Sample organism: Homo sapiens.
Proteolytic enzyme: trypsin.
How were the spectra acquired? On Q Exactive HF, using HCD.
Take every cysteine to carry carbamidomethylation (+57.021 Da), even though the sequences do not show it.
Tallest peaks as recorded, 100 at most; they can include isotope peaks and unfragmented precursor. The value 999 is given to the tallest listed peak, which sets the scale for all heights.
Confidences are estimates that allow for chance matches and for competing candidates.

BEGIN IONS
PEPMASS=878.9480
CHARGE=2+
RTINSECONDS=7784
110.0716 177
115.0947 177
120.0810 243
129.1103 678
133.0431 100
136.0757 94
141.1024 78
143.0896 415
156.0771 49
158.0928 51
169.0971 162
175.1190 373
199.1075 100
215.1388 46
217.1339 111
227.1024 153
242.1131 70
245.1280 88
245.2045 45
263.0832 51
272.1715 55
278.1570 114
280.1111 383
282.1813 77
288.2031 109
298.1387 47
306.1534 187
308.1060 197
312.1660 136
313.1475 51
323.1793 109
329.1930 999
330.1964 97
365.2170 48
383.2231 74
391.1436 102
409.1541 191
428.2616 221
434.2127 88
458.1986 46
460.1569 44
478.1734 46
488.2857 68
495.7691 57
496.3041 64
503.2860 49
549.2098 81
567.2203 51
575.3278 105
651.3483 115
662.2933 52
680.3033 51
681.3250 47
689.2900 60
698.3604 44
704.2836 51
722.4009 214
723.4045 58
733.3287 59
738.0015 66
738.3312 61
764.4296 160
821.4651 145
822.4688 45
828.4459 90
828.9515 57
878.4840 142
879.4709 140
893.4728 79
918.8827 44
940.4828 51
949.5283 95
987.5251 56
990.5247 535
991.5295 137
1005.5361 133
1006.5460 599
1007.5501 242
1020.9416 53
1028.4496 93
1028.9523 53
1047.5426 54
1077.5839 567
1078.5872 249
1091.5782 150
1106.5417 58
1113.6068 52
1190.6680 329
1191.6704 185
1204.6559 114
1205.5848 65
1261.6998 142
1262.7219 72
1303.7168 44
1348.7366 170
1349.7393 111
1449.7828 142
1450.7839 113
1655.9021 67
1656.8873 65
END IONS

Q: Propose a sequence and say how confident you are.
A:
1. CFTSALAGQVFFVPGR (0.99)

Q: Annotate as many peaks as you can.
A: 329.1930 -> y3; 1006.5460 -> y9; 1077.5839 -> y10; 280.1111 -> a2; 175.1190 -> y1; 1190.6680 -> y11; 1078.5872 -> y10 13C; 120.0810 -> F immonium; 1007.5501 -> y9 13C; 428.2616 -> y4; 722.4009 -> y6; 308.1060 -> b2; 409.1541 -> b3; 1191.6704 -> y11 13C; 1348.7366 -> y13; 821.4651 -> y7; 1449.7828 -> y14; 1261.6998 -> y12; 312.1660 -> y3-NH3; 1450.7839 -> y14 13C; 1349.7393 -> y13 13C; 575.3278 -> y5; 391.1436 -> b3-H2O; 133.0431 -> a1; 330.1964 -> y3 13C; 949.5283 -> y8; 549.2098 -> b5-H2O; 733.3287 -> b7-H2O; 723.4045 -> y6 13C; 662.2933 -> b6-H2O; 158.0928 -> y1-NH3; 680.3033 -> b6; 567.2203 -> b5; 478.1734 -> b4-H2O; 822.4688 -> y7 13C

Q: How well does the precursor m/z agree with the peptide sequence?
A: Error +2.7 ppm vs. calculated m/z 878.9456.

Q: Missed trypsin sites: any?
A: None were missed.

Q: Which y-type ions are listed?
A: y1, y3, y4, y5, y6, y7, y8, y9, y10, y11, y12, y13 and y14.